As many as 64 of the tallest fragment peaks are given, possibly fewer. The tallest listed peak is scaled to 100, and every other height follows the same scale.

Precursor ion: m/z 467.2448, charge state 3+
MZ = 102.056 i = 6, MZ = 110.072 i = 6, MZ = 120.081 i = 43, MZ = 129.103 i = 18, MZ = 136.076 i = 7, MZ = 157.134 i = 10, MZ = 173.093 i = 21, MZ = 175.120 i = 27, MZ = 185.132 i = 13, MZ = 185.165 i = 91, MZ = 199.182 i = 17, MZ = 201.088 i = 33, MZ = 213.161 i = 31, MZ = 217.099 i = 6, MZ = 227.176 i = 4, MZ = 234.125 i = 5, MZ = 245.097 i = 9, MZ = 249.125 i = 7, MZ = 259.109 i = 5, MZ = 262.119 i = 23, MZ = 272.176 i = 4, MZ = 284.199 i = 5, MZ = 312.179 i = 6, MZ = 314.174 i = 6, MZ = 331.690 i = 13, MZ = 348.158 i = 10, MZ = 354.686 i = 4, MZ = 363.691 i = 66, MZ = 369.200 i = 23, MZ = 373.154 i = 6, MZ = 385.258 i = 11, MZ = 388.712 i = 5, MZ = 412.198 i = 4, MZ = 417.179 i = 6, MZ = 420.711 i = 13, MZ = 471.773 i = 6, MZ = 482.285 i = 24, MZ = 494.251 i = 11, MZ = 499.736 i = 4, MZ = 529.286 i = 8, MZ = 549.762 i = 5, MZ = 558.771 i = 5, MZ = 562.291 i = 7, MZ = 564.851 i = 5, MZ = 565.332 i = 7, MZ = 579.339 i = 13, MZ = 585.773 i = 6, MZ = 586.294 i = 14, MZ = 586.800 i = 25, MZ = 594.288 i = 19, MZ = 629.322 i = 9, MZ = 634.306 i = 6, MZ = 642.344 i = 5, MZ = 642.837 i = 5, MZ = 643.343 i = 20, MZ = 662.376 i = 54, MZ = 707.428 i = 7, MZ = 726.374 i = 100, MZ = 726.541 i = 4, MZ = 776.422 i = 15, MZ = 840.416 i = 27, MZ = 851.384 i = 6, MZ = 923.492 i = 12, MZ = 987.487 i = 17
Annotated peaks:
  175.120 y1
  312.179 y2
  369.200 y3
  482.285 y4
  629.322 y5
  726.374 y6
  363.691 y6^2
  840.416 y7
  420.711 y7^2
  987.487 y8
  494.251 y8^2
  558.771 y9^2
  594.288 y10^2
  213.161 b2
  284.199 b3
  662.376 y6-CH4SO
  331.690 y6-CH4SO^2
  776.422 y7-CH4SO
  388.712 y7-CH4SO^2
  412.198 y7-NH3^2
  923.492 y8-CH4SO
  549.762 y9-H2O^2
  562.291 y10-CH4SO^2
  585.773 y10-NH3^2
  185.165 a2
  173.093 int AE-CO
  201.088 int AE
  217.099 int PM(+15.99)-CO
  234.125 int FN-CO
  245.097 int PM(+15.99)
  262.119 int FN
  314.174 int LAE
  348.158 int AEF
  102.056 immonium E
  110.072 immonium H
  120.081 immonium F
Shortlist:
1) VLAEFNPM(+15.99)LGHR 99%
Theoretical neutral mass: 1398.7078 Da; Neutral mass: 1398.713 Da; Residues whose order the peaks leave open: V1-L2

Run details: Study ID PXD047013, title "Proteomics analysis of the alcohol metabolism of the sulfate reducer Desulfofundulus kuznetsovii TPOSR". The sample analysed here came from Desulfofundulus sp. TPOSR. The sample: strain: TPOSR (DSM 110707); genome: GCF_011393055.1; material: cells; treatment: lactate (20 mM) as electron donor; time: mid-exponential phase. Digestion of the proteins employed trypsin. Fragment spectra were generated by HCD and measured on Orbitrap Exploris 480.